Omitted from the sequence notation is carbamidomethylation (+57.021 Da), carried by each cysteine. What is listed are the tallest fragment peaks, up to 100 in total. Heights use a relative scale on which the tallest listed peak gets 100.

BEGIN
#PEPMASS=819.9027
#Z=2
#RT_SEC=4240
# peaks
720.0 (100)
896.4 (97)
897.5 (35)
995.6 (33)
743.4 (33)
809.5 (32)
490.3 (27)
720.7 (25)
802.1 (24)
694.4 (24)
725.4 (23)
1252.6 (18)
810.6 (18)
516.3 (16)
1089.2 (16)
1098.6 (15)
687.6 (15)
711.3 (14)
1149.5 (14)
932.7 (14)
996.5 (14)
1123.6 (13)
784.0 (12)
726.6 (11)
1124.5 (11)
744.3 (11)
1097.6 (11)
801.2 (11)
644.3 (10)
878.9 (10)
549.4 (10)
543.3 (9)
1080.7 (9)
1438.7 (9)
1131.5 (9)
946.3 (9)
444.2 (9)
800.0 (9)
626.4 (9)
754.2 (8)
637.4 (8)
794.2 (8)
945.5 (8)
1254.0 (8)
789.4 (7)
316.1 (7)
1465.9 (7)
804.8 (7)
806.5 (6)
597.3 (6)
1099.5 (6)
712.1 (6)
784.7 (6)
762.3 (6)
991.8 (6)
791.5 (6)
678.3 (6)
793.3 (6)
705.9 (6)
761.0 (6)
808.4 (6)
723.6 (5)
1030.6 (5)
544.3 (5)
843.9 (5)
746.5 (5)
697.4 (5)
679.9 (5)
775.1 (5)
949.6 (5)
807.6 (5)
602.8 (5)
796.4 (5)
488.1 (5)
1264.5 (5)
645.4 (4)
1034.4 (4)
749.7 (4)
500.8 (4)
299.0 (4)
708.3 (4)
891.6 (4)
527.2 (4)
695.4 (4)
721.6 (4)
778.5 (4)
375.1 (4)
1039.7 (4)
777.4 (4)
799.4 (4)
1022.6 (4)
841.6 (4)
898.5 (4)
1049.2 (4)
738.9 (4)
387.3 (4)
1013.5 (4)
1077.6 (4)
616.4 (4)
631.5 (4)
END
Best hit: TVWEQVSDGFDSIR - 0.99
Mods: none; Formula: C72H107N19O25; Calculated mass: 1637.7686 Da; Error: +13.6 ppm; Intensity explained: 55%; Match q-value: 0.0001; Residues the ladder does not order: T1-V2, S12-R14
Identified fragments:
375.1	y3
387.3	b3
490.3	y4
516.3	b4
616.4	a5
626.4	b5-H2O
637.4	y5
644.3	b5
645.4	b5 iso1
694.4	y6
695.4	y6 iso1
720.0	y12^2+
725.4	b6-H2O
726.6	b6-H2O iso1
743.4	b6
744.3	b6 iso1
791.5	y7-H2O
809.5	y7
810.6	y7 iso1
896.4	y8
897.5	y8 iso1
945.5	b8
995.6	y9
996.5	y9 iso1
1123.6	y10
1124.5	y10 iso1
1131.5	b10-H2O
1149.5	b10
1252.6	y11
1438.7	y12

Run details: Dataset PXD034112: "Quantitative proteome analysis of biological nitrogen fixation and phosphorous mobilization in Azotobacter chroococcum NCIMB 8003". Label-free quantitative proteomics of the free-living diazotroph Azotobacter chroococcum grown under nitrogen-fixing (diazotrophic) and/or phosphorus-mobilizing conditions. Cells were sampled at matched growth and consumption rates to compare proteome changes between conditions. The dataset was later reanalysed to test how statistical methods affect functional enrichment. Digest: trypsin. Note that the data were acquired on Orbitrap Fusion with CID fragmentation. Fragment tolerance: 0.5 m/z.